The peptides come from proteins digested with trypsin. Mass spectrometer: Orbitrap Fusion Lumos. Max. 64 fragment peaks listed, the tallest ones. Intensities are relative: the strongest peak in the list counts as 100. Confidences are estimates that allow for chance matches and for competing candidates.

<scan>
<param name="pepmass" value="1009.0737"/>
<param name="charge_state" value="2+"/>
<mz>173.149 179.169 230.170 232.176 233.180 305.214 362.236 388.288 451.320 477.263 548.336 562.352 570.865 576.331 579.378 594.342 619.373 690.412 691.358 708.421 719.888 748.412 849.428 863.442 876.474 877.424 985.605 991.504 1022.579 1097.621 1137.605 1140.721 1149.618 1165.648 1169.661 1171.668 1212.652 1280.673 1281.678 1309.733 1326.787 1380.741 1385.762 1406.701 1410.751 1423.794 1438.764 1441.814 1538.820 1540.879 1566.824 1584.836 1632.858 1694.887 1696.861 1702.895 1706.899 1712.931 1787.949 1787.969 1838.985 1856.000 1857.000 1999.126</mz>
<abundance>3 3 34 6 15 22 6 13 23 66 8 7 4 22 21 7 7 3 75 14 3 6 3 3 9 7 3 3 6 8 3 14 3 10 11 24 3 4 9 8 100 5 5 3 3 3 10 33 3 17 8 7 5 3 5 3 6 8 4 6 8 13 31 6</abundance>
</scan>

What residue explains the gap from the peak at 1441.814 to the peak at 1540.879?
That is a gap of 99.065, so it matches valine (V) (residue mass 99.068).

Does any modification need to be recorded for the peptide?
Yes, a TMTpro tag on the N-terminus, deamidation on N4, a TMTpro tag on K7 and a TMTpro tag on K10.

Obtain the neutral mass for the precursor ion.
Take the m/z, subtract 1.00728, multiply what remains by 2, and you get 2016.133 Da.

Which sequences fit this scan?
[TMTpro]-GDVN[Deamidated]GEK[TMTpro]EQK[TMTpro]
Match probability: 0.99

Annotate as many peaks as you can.
cleaved tag (305.214), b1 (362.236), y1 (451.320), b2 (477.263), a3 (548.336), y2-NH3 (562.352), b3 (576.331), y2 (579.378), GEK[TMTpro] internal (619.373), y3-H2O (690.412), b4 (691.358), y3 (708.421), b8++ (719.888), GEK[TMTpro]E internal (748.412), a6 (849.428), b6 (877.424), y4 (1140.721), b7 (1309.733), y6 (1326.787), y7-H2O (1423.794), b8 (1438.764), y7 (1441.814), y8 (1540.879), b9 (1566.824)

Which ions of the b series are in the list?
b1, b2, b3, b4, b6, b7, b8 and b9.

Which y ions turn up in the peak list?
y1, y2, y3, y4, y6, y7 and y8.

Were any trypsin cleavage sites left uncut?
Missed sites: 1, after K7.

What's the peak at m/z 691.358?
The ion observed at m/z 691.358 is b4. It represents the first 4 residues (GDVN), charge 1+.